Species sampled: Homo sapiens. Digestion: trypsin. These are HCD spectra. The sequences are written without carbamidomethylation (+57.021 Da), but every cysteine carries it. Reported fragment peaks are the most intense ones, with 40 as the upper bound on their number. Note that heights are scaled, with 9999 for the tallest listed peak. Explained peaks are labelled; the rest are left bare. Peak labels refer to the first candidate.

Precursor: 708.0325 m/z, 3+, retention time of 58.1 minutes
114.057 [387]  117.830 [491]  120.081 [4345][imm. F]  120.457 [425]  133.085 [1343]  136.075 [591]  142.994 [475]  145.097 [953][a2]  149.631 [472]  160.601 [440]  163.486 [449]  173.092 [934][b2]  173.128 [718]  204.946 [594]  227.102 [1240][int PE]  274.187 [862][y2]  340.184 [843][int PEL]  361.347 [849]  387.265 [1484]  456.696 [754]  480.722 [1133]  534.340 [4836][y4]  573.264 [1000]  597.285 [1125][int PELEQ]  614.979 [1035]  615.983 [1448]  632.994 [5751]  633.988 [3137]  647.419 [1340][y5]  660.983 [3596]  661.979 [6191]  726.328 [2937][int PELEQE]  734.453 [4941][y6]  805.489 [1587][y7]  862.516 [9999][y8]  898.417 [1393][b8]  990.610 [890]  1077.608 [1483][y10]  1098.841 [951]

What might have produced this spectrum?
TAPELEQEFSQGASLFLVR 99%

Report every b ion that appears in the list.
b2 and b8.

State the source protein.
Armadillo-like helical domain containing protein 1 (ARMH1, Q6PIY5), residues 43 to 61.